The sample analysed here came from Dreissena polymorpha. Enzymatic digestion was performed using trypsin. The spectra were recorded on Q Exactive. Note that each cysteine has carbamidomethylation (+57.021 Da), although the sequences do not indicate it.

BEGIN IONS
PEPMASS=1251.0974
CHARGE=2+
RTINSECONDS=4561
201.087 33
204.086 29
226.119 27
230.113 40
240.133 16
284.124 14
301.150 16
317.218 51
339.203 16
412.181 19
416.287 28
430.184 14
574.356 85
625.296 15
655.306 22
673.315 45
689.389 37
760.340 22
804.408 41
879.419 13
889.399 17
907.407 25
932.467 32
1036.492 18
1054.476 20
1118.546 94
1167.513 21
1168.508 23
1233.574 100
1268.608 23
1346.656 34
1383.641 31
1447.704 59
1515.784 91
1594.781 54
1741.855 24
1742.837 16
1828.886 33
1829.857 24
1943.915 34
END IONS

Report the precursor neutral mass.
That works out to 2500.180 Da: (m/z − 1.00728) × 2.

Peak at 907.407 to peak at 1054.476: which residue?
Here the gap is 147.069, a match for phenylalanine (F) with its residue mass of 147.068.

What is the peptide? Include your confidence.
AETQKDSFFTIDWQDDGTVGIK, 99%

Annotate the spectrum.
201.087 b2
230.113 internal TQ
284.124 b3-H2O
317.218 y3
412.181 b4-H2O
416.287 y4
574.356 y6
655.306 b6-H2O
673.315 b6
689.389 y7
760.340 b7
804.408 y8
879.419 a8
889.399 b8-H2O
907.407 b8
932.467 y9
1036.492 y18^2
1054.476 b9
1118.546 y10
1233.574 y11
1268.608 b11
1346.656 y12
1383.641 b12
1447.704 y13
1594.781 y14
1741.855 y15
1828.886 y16
1943.915 y17

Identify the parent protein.
Fascin (DPMN_023724, A0A9D4LMM8), residues 329 to 350.

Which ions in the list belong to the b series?
b2, b6, b7, b8, b9, b11 and b12.

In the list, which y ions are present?
y3, y4, y6, y7, y8, y9, y10, y11, y12, y13, y14, y15, y16, y17 and y18.